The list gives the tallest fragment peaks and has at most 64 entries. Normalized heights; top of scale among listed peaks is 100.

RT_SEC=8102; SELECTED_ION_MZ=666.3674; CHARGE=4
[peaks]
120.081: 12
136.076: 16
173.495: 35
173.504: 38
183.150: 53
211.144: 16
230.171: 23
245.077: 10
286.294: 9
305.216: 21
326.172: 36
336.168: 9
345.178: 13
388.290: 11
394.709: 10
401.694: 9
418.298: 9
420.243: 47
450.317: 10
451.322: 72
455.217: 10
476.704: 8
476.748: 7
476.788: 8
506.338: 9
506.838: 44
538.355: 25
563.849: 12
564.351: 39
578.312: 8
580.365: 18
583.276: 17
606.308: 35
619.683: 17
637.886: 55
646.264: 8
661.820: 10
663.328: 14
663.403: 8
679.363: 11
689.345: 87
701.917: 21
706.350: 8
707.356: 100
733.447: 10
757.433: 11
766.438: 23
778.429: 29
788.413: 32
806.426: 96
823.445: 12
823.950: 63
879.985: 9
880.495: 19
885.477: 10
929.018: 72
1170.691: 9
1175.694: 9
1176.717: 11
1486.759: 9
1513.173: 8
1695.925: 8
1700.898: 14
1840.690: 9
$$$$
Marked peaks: y1 +K(tmtpro) 451.322, y2 +E 580.365, y3++ +K(tmtpro) 506.838, y4++ +D 564.351, y5++ +F 637.886, y6++ +Q 701.917, y7++ +E 766.438, y8++ +D 823.950, y9++ +I 880.495, y10++ +P 929.018, y10+++ 619.683, b1 +(tmtpro)-N(deam) 420.243, b3 +GE 606.308, b4 +T 707.356, b5 +V 806.426, y7-H2O++ 757.433, b4-H2O 689.345, b5-H2O 788.413, a3 578.312, a4 679.363, a5 778.429, PI-CO internal 183.150, PI internal 211.144, DE internal 245.077, PID internal 326.172, PIDE internal 455.217, PIDEQ internal 583.276, Imm-F 120.081, tag ion 305.216
Peptide: (tmtpro)-N(deam)GETVPIDEQFDK(tmtpro)EK(tmtpro) [0.99]
PTMs: a TMTpro tag on the N-terminus, deamidation on N1, a TMTpro tag on K13 and a TMTpro tag on K15
Formula: C99[13C]21H191N21[15N]6O39
Calculated mass: 2661.4319 Da
Mass error: +3.2 ppm
Cleavages seen: 13 of 14
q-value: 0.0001
Protein: Kinesin-1 heavy chain (Kif5b, Q61768)

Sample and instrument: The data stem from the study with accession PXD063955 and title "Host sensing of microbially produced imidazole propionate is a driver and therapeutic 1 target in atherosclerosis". The sample originates from Mus musculus. The enzyme used for digestion was trypsin. Instrument: Orbitrap Fusion, HCD.